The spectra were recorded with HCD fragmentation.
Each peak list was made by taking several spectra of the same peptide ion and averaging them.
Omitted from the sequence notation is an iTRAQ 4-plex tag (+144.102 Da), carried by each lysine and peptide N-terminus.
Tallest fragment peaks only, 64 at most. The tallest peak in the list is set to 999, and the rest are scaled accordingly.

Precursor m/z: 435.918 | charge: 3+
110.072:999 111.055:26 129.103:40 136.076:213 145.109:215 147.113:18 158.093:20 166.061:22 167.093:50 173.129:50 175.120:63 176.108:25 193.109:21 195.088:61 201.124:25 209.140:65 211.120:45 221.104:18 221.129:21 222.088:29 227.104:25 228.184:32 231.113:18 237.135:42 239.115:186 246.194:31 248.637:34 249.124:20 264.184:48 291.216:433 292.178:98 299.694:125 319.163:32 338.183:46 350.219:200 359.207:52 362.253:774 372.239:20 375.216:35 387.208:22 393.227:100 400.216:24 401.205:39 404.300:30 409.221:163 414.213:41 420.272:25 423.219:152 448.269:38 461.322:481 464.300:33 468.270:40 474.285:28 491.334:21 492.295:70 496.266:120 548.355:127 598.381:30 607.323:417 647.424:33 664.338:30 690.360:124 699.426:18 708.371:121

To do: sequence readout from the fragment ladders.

Converting the precursor at m/z 435.918 (3+) to neutral mass gives 1304.732 Da.

y ions in order from the C-terminus, measured from water plus a proton (19.018):
y1 291.216: +272.198 = K(+144.10)
y2 362.253: +71.037 = A
y3 461.322: +99.069 = V
y4 598.381: +137.059 = H
y5 699.426: +101.045 = T
Subtract the last y ion from the whole peptide (MH+): 606.31 = an unassigned stretch

b ions read from the N-terminal end; the starting point is a proton (1.007):
b1 292.178: +291.171 = F with the terminal +144.10
b2 393.227: +101.049 = T
b3 492.295: +99.068 = V
b4 607.323: +115.028 = D
b5 708.371: +101.048 = T

The peptide in the match is FTVDTHVAK, at 1304.733 Da by calculation.

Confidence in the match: very strong
Marked peaks:
mz,ion
110.07,Imm-H
362.25,y_2
461.32,y_3
291.22,y_1
607.32,b_4
145.11,tag ion
350.22,y_5 2+
239.12,int(TH)
409.22,int(THVA)
423.22,b_6 2+
299.69,y_4 2+
690.36,b_5-H2O
708.37,b_5
393.23,b_2
292.18,b_1
492.30,b_3
209.14,int(HV-CO)
173.13,int(TV-CO)
264.18,a_1
338.18,int(THV)
211.12,int(TH-CO)
237.14,int(HV)
414.21,b_6-H2O 2+
375.22,b_2-H2O
464.30,a_3
598.38,y_4
474.29,b_3-H2O
201.12,int(TV)
221.10,int(TH-H2O)
699.43,y_5